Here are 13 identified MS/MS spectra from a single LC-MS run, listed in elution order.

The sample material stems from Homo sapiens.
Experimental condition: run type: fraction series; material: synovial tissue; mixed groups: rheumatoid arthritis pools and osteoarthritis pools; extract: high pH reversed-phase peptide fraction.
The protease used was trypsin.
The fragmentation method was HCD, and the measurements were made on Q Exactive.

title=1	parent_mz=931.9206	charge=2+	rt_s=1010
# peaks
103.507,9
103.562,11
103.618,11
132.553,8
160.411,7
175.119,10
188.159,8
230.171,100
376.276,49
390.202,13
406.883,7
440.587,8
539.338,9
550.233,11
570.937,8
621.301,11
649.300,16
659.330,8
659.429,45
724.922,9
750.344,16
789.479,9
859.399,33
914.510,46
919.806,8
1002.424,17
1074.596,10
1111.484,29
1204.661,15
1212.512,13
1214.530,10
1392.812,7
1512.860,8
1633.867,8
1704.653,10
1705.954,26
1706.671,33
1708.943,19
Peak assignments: y1 (376.276), y2 (539.338), y4 (859.399), y6 (1111.484), y7 (1212.512), b1 (390.202), b2 (550.233), b3 (649.300), b4 (750.344), b6 (1002.424), a3 (621.301), intact tag (230.171)
Peptide call: (+229.16)-C(+57.02)C(+57.02)VTHDC(+57.02)C(+57.02)YK(+229.16) with an M+2 precursor [almost certain]

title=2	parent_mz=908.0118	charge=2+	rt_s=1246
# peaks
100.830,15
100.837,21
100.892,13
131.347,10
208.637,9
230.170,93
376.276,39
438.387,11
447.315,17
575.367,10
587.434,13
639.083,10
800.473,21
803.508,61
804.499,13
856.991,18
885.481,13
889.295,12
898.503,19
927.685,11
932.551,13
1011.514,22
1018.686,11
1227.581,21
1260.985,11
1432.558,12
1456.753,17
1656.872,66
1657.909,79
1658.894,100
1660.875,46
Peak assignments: y1 (376.276), y2 (447.315), y3 (575.367), y6 (1011.514), y8 (1227.581), b1 (587.434), b3 (803.508), b4 (932.551), p-H2O++ (898.503), intact tag (230.170)
Peptide call: (+229.16)-K(+229.16)TDEFC(+57.02)QAK(+229.16) with an M+1 precursor [almost certain]

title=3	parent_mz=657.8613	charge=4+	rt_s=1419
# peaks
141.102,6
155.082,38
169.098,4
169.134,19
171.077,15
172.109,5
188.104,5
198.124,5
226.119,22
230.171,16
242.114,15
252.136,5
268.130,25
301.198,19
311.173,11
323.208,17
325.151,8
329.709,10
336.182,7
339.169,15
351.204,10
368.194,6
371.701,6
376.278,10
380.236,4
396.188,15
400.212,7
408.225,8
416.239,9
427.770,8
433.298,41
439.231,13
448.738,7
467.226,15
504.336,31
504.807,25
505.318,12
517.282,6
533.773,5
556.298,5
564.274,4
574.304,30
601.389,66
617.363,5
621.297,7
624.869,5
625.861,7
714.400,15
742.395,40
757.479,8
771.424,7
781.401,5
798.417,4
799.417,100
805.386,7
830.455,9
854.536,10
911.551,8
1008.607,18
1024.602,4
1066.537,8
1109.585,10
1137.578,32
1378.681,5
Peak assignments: y1 (376.278), y2 (505.318), b2 (416.239), b3 (517.282), b4 (574.304), b6 (742.395), b7 (799.417), b10 (1109.585), b4-H2O (556.298), b7-H2O (781.401), a6 (714.400), a7 (771.424), int(GPA) (226.119), int(GPP) (252.136), int(VGPP) (351.204), intact tag (230.171)
Peptide call: (+229.16)-GETGPAGRPGEVGPPGPPGPAGEK(+229.16) with an M+2 precursor [highly likely]

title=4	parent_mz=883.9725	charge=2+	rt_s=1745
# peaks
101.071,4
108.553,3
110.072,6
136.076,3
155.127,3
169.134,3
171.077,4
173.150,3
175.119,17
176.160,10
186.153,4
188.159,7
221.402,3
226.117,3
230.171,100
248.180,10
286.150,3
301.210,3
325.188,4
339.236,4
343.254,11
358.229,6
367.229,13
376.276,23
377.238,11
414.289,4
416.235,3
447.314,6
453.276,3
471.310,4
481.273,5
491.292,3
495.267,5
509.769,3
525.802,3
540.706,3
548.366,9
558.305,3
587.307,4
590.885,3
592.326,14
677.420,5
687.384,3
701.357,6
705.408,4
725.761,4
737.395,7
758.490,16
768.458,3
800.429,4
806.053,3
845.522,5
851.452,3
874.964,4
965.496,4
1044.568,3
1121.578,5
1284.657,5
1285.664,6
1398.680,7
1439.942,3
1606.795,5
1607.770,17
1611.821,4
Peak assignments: y1 (175.119), y6 (737.395), y8 (965.496), y11 (1284.657), b1 (367.229), b2 (481.273), b4 (701.357), b5 (800.429), y2-NH3 (286.150), a1 (339.236), a2 (453.276), immonium Q (101.071), immonium H (110.072), immonium Y (136.076), intact tag (230.171), y11 isotope (1285.664)
Peptide call: (+229.16)-HNYGVVESFTVQR with an M+2 precursor [almost certain]

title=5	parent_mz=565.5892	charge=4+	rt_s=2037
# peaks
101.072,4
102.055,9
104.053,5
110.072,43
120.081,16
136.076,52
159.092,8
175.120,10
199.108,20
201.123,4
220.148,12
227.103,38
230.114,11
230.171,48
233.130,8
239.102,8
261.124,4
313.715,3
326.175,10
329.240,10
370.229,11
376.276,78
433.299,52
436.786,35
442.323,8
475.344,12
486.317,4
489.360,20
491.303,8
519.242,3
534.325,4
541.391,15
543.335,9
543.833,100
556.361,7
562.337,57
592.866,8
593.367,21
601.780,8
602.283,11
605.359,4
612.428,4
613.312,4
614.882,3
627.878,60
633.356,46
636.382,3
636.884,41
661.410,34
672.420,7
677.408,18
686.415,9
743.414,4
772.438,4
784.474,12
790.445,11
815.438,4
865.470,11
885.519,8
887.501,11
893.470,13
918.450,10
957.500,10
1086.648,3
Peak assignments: y1 (376.276), y2 (433.299), y3 (562.337), y4 (661.410), y5 (790.445), y6 (887.501), b4++ (436.786), b5++ (486.317), b6 (1086.648), b6++ (543.833), b7++ (593.367), b8++ (636.884), b9++ (686.415), y5-H2O (772.438), b8-H2O++ (627.878), b9-H2O++ (677.408), int(PE-CO) (199.108), int(PE) (227.103), immonium E (102.055), intact tag (230.171)
Peptide call: (+229.16)-IK(+229.16)GDVDVSVPEVEGK(+229.16) with an M+1 precursor [almost certain]

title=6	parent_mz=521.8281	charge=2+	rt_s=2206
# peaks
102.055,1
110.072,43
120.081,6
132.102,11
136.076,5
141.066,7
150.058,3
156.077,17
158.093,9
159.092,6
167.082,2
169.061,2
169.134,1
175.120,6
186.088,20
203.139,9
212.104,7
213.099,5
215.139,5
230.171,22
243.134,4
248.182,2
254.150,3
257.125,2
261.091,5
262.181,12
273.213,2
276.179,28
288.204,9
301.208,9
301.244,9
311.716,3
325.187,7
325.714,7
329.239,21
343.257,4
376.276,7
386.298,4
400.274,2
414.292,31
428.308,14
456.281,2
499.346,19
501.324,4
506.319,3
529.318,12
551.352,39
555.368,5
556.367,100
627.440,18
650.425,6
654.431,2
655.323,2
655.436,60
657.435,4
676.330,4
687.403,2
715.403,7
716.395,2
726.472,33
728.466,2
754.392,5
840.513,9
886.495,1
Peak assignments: y1 (132.102), y2 (203.139), b1 (329.239), b2 (428.308), b3 (499.346), b4 (556.367), b5 (655.436), b6 (726.472), b7 (840.513), a1 (301.244), a5 (627.440), int(AN-CO) (158.093), int(AN) (186.088), int(ANA) (257.125), intact tag (230.171)
Peptide call: (+229.16)-VVAGVANAL [almost certain]
Termini: one end was not made by the enzyme

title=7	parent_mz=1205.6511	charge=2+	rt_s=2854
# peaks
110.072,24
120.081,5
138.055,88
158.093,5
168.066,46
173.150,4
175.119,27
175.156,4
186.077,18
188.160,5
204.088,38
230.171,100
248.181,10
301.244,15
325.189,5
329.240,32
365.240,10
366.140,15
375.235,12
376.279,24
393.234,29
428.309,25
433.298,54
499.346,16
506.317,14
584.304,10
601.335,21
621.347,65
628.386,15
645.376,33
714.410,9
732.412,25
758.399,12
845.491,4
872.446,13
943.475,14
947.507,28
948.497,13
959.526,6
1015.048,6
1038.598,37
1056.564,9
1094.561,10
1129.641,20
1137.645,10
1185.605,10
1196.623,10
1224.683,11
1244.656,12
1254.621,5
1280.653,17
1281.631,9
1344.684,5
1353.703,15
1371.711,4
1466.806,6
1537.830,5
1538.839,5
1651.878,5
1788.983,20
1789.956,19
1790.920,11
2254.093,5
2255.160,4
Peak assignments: y1 (376.279), y2 (433.298), y4 (645.376), y5 (732.412), y6 (845.491), y7 (959.526), y9 (1129.641), y10 (1244.656), b1 (329.240), b2 (428.309), b3 (499.346), b4 (628.386), b7 (947.507), b8 (1094.561), b10 (1280.653), y5-H2O (714.410), a1 (301.244), p-NH3++ (1196.623), immonium F (120.081), intact tag (230.171)
Peptide call: (+229.16)-VVAEGFDFAN(+0.98)GINISPDGK(+229.16) with an M+1 precursor [highly likely]

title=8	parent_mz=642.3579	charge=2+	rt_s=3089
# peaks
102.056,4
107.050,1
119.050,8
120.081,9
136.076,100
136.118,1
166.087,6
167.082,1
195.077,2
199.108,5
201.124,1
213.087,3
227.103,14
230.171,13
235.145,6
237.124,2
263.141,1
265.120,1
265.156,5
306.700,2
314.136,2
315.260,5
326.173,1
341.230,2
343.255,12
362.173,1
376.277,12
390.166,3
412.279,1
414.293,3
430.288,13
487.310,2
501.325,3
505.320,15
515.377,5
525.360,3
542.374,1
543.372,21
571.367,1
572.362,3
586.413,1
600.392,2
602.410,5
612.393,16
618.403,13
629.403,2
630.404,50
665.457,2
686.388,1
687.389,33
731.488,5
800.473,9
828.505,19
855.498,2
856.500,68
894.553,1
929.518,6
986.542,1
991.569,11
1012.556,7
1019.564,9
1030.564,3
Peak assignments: y1 (166.087), y2 (265.156), b1 (343.255), b2 (430.288), b3 (543.372), b4 (630.404), b6 (856.500), b7 (1019.564), b2-H2O (412.279), b3-H2O (525.360), b4-H2O (612.393), a1 (315.260), a3 (515.377), a4 (602.410), a6 (828.505), a7 (991.569), int(PE-CO) (199.108), int(SL) (201.124), int(PE) (227.103), int(YV-CO) (235.145), int(YV) (263.141), int(SPE) (314.136), int(PEY) (390.166), immonium E (102.056), immonium F (120.081), immonium Y (136.076), intact tag (230.171)
Peptide call: (+229.16)-ISLSPEYVF [almost certain]
Termini: one end was not made by the enzyme

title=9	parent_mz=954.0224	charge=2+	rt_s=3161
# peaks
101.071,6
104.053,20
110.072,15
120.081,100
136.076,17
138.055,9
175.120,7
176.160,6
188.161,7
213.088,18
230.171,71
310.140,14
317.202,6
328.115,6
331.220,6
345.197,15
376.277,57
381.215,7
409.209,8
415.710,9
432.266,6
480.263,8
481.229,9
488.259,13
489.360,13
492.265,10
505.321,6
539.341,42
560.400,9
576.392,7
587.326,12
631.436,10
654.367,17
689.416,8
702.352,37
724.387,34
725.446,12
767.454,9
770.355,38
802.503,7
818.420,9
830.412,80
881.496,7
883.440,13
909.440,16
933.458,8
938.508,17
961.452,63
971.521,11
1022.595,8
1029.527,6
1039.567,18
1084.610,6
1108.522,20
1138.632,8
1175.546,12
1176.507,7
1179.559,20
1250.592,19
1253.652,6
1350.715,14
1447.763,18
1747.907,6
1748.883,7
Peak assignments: y1 (376.277), y2 (489.360), y3 (560.400), y4 (631.436), b1 (345.197), b2 (492.265), b4 (770.355), b5 (883.440), b7 (1175.546), a1 (317.202), immonium F (120.081), immonium Y (136.076), intact tag (230.171)
Peptide call: (+229.16)-DFYDIYEVAALK(+229.16) with an M+2 precursor [highly likely]

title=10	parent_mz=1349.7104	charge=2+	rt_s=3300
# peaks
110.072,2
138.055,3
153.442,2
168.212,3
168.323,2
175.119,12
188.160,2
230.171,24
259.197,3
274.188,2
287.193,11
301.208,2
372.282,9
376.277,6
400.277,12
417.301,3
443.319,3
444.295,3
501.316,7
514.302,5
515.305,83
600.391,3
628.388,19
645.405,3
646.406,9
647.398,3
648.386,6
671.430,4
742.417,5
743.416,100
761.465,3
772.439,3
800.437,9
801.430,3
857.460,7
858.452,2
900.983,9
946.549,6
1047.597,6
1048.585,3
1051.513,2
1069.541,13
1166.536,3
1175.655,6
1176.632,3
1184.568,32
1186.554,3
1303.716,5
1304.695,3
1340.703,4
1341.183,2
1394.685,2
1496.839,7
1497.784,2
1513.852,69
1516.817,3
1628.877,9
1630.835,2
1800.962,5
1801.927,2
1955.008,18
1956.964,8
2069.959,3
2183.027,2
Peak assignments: y1 (175.119), y2 (274.188), y4 (444.295), y5 (501.316), y6 (648.386), y7 (761.465), y9 (946.549), y10 (1047.597), y11 (1175.655), y12 (1303.716), y14 (1513.852), y15 (1628.877), y19 (1955.008), b1 (287.193), b2 (400.277), b3 (515.305), b4 (628.388), b5 (743.416), b6 (800.437), b7 (857.460), b9 (1069.541), b10 (1184.568), y14-NH3 (1496.839), a1 (259.197), a2 (372.282), a4 (600.391), a6 (772.439), p-NH3++ (1340.703), intact tag (230.171)
Peptide call: (+229.16)-GLDLN(+0.98)GGPDDPLQQTGQLFGGLVR with an M+1 precursor [highly likely]

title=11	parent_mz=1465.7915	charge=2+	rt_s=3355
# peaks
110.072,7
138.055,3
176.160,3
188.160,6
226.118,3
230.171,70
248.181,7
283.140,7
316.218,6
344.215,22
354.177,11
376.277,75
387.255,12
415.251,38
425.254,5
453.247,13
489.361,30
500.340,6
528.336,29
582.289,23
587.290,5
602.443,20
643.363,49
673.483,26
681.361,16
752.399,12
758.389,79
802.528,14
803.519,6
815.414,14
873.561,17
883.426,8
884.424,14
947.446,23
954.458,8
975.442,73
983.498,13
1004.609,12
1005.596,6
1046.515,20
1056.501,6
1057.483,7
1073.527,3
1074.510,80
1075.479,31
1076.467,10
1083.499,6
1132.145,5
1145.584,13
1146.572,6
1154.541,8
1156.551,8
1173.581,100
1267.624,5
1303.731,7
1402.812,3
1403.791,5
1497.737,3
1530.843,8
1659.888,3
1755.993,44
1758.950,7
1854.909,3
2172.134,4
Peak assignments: y1 (376.277), y2 (489.361), y3 (602.443), y4 (673.483), y5 (802.528), y6 (873.561), y7 (1004.609), y11 (1402.812), y16 (1755.993), b1 (344.215), b2 (415.251), b3 (528.336), b4 (643.363), b5 (758.389), b6 (815.414), b7 (975.442), b8 (1074.510), b9 (1173.581), b8-H2O (1056.501), b8-NH3 (1057.483), b9-NH3 (1156.551), a1 (316.218), a2 (387.255), a3 (500.340), a7 (947.446), a8 (1046.515), a9 (1145.584), int(PGA) (226.118), int(PGAG) (283.140), int(PGAGA) (354.177), int(PGAGAV) (453.247), intact tag (230.171)
Peptide call: (+229.16)-NAIDDGC(+57.02)VVPGAGAVEVAMAEALIK(+229.16) with an M+2 precursor [almost certain]

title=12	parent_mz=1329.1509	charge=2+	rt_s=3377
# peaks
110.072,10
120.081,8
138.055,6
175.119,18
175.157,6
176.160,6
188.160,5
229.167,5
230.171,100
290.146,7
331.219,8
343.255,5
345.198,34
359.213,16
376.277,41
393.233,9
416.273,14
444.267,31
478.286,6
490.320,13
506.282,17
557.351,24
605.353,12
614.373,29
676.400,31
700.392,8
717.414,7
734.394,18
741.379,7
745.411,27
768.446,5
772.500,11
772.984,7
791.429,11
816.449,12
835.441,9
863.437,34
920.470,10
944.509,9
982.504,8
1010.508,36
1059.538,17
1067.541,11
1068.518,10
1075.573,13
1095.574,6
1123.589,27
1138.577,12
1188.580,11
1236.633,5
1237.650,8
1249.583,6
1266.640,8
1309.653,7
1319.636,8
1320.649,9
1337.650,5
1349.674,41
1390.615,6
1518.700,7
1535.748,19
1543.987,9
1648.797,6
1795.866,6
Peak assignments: y1 (376.277), y2 (490.320), y3 (676.400), y4 (791.429), y5 (920.470), y6 (1067.541), y7 (1138.577), y8 (1266.640), b1 (345.198), b2 (444.267), b3 (557.351), b4 (614.373), b5 (745.411), b6 (816.449), b7 (944.509), b8 (1059.538), b9 (1188.580), y9-NH3 (1320.649), a2 (416.273), a5 (717.414), immonium F (120.081), intact tag (230.171)
Peptide call: (+229.16)-DVLGMAQDEMAQAFEDWNK(+229.16) with an M+1 precursor [almost certain]

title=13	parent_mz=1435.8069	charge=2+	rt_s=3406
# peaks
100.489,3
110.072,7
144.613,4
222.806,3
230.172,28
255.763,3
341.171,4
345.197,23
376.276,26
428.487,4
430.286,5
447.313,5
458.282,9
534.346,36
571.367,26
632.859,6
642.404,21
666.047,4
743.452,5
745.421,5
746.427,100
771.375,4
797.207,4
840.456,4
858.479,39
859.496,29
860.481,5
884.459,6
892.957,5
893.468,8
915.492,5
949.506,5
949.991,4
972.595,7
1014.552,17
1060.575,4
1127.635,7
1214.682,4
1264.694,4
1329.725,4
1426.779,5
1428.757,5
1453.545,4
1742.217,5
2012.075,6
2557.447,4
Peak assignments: y1 (376.276), y2 (447.313), y3 (534.346), y5 (746.427), y7 (972.595), b1 (345.197), b2 (458.282), b3 (571.367), b4 (642.404), b5 (743.452), b6 (858.479), b7 (915.492), b15++ (949.506), b14-NH3++ (884.459), a2 (430.286), p-NH3++ (1426.779), immonium H (110.072), intact tag (230.172)
Peptide call: (+229.16)-DILATN(+0.98)GVIHYIDELLIPDSAK(+229.16) with an M+1 precursor [highly likely]